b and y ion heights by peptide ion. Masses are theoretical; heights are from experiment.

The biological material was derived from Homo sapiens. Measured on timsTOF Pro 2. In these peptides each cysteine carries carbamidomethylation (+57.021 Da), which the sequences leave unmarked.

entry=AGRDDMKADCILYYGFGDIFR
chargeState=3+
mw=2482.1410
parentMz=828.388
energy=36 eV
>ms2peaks
480.714:14.1 b9(2+);560.729:67.6 b10(2+);607.320:39.4 y5;617.271:56.3 b11(2+);
625.814:63.4 y10(2+);646.261:39.4 b6;673.813:70.4 b12(2+);754.388:35.2 y6;
755.345:78.9 b13(2+);774.356:66.2 b7;811.410:21.1 y7;845.393:36.6 b8;
974.473:57.8 y8;1024.946:80.3 b18(2+);1137.536:60.5 y9;1233.535:52.1 b11;
1250.620:100.0 y10
END

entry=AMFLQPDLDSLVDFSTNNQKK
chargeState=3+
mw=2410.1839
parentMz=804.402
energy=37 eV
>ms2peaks
350.153:85.6 b3;463.237:43.2 b4;483.754:19.2 y8(2+);517.309:42.4 y4;
541.267:28.8 y9(2+);590.801:38.4 y10(2+);591.296:53.6 b5;631.352:36.8 y5;
688.349:21.6 b6;690.859:25.6 y12(2+);732.400:51.2 y6;748.373:21.6 y13(2+);
804.915:17.6 y14(2+);819.432:36.0 y7;910.955:100.0 y16(2+);966.500:37.6 y8;
974.984:60.0 y17(2+);1031.526:47.2 y18(2+);1081.527:42.4 y9;1105.060:8.0 y19(2+);
1118.519:32.0 b10;1180.596:32.8 y10;1293.680:8.0 y11;1380.712:17.6 y12;
1495.739:19.2 y13
END

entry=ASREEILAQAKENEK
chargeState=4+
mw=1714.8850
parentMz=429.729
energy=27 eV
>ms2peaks
315.178:100.0 b3;390.198:26.1 y3;400.219:29.5 b7(2+);444.220:65.9 b4;
519.241:12.5 y4;573.263:40.9 b5;647.336:80.7 y5;686.347:25.0 b6;
718.373:22.7 y6;785.397:25.0 b14(2+)
END

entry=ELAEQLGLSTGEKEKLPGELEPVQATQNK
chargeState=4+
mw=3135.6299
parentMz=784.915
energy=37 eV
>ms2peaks
261.156:24.8 y2;314.171:7.8 b3;389.214:32.0 y3;443.214:53.6 b4;
443.243:100.0 y8(2+);490.262:56.2 y4;561.299:36.6 y5;571.272:36.6 b5;
684.356:17.0 b6;689.358:24.2 y6;705.865:22.2 y13(2+);741.378:15.7 b7;
743.375:9.1 b14(2+);762.407:33.3 y14(2+);788.426:43.8 y7;807.423:54.9 b15(2+);
854.462:30.1 b8;863.965:22.9 b16(2+);885.479:40.5 y8;1005.523:27.4 b19(2+);
1014.521:30.1 y9;1048.055:28.8 y19(2+);1098.579:44.4 y20(2+);1126.586:6.5 b21(2+);
1127.605:32.0 y10;1142.095:23.5 y21(2+);1227.148:15.0 y23(2+);1256.648:23.5 y11;
1313.670:15.0 y12;1410.722:13.7 y13
END

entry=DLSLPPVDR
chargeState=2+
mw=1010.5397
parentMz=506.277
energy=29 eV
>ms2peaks
229.118:31.8 b2;316.150:24.4 b3;389.214:8.1 y3;429.234:3.9 b4;
486.267:45.3 y4;583.320:100.0 y5;696.404:8.5 y6;783.436:20.2 y7
END